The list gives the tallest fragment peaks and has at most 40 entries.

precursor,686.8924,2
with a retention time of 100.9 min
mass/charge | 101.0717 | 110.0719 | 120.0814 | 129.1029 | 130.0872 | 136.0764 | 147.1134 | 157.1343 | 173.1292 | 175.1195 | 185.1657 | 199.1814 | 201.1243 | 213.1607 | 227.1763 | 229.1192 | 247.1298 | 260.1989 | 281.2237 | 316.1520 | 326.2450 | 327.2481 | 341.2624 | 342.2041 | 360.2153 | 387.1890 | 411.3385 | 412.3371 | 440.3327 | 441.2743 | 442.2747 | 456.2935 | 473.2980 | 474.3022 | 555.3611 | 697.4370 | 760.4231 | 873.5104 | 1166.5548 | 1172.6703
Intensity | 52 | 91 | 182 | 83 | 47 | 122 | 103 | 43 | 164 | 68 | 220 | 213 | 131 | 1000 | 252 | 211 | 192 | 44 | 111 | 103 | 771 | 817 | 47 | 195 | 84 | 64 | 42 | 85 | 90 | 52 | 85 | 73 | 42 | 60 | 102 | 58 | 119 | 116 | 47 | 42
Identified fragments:
147.1134  y1 +K
260.1989  y2 +L
760.4231  y7
873.5104  y8 +L
201.1243  b2 +SL
316.1520  b3 +D
387.1890  b4 +A
129.1029  y1-H2O
130.0872  y1-NH3
173.1292  a2
101.0717  Imm-Q
Proposed peptide: SLDALLSQVADLK
Estimated probability: 0.90
Chemical formula: C60H105N15O21
Error: +6.8 ppm
Explained intensity: 16%
Organism: Homo sapiens
Observed mass: 1371.770 Da
Peptide ends: one end was not made by the enzyme

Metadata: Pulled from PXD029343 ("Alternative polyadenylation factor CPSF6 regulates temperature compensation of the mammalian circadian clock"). Species of origin: Homo sapiens. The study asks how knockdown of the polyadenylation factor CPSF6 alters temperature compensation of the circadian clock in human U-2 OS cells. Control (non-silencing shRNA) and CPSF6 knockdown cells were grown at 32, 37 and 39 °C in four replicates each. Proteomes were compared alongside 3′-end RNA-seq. Conditions of this sample: strain: U-2 OS; material: cells. The sample was digested using trypsin. Instrument: Q Exactive HF (fragmentation by HCD).